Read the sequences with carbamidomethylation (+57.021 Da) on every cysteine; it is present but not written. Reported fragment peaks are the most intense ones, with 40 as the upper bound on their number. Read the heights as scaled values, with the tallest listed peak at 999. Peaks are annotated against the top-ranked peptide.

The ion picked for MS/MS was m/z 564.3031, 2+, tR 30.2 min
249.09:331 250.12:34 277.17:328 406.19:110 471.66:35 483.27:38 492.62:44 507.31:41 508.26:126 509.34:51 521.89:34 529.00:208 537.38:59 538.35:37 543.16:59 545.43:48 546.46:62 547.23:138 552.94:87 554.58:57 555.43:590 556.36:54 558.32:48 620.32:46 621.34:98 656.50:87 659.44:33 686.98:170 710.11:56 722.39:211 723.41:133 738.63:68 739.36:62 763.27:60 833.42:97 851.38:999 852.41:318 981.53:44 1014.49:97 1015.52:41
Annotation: 508.26 = y4 | 621.34 = y5 +I | 722.39 = y6 +T | 851.38 = y7 +E | 1014.49 = y8 +Y | 277.17 = b2 +IY | 406.19 = b3 +E | 507.31 = b4 +T | 620.32 = b5 +I | 981.53 = b8 +DFV | 833.42 = y7-H2O | 249.09 = a2 | 555.43 = prec-H2O++ | 509.34 = y4 isotope | 852.41 = y7 isotope | 1015.52 = y8 isotope
Suggested sequence: IYETIDFVK [confident]
Calculated mass: 1126.5910 Da
Matched intensity: 67%
Protein: GTPase Der (der, A0AAC9W401)
Organism: Eubacterium limosum
Precursor neutral mass: 1126.592 Da
Order taken from the database: D6-V8

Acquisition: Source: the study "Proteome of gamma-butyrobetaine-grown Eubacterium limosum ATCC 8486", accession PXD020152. The sample derives from Eubacterium limosum. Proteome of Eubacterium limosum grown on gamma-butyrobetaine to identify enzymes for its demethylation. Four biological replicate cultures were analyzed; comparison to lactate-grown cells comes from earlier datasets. Proteins were cut into peptides with trypsin. Instrument | Orbitrap Fusion. Low-resolution MS/MS; allow 0.5 m/z on fragment masses.